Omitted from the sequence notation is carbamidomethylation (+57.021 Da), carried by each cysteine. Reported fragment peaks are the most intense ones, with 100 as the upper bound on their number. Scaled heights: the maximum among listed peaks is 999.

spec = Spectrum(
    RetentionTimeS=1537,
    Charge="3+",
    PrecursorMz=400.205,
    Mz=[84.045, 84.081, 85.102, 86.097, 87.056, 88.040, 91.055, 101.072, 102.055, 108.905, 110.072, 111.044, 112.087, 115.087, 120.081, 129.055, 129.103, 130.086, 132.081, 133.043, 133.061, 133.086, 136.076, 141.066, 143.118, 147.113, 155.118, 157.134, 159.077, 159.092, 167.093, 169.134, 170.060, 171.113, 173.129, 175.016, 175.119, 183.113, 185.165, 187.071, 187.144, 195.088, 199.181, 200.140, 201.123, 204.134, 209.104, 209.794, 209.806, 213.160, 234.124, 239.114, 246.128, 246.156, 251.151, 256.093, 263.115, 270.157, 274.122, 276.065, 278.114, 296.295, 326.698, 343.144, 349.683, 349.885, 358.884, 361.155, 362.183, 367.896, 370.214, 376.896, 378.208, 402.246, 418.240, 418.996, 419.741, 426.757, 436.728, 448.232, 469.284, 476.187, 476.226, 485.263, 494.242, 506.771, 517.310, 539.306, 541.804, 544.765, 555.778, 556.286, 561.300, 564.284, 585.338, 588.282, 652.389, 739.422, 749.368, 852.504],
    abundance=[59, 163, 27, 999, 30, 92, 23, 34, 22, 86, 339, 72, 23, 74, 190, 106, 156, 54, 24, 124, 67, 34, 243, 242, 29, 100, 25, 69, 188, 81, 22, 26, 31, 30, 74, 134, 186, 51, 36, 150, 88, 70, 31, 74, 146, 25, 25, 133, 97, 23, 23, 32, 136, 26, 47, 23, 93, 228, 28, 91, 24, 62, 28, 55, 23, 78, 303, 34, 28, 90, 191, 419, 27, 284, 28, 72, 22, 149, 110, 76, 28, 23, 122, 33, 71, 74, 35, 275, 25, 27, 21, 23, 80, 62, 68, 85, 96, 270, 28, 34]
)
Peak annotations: y1 at 175.119, y2 at 246.156, y4 at 402.246, y5 at 539.306, y5^2 at 270.157, y6 at 652.389, y6^2 at 326.698, y7 at 739.422, y7^2 at 370.214, y8 at 852.504, y8^2 at 426.757, y9^2 at 506.771, y10^2 at 564.284, b2 at 187.071, y8-NH3^2 at 418.240, y10-NH3^2 at 555.778, a2 at 159.077, internal-CLS-H2O at 343.144, internal-CLS at 361.155, imm. L/I at 86.097, imm. D at 88.040, imm. H at 110.072, imm. R-NH3 at 112.087, imm. C(cam) at 133.043
Peptide: ADCLSIHGVAR
How sure: 99%
Monoisotopic mass: 1197.5924 Da | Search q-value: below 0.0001 | Protein's organism: Cupriavidus necator | Precursor neutral mass: 1197.593 Da | Order not fixed by the main ion series: G8-V9

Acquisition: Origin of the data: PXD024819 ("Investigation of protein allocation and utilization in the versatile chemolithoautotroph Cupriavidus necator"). Sample species: Cupriavidus necator H16. The sample: strain: H16 (DSM 428); genome: GCA_000009285.2; material: whole cells; setting: chemostat steady state; medium: minimal medium, ammonium limitation (fructose carbon source); dilution rate: 0.25 per hour. The peptides come from proteins digested with trypsin. For these measurements the instrument was Q Exactive HF and fragmentation was done by HCD.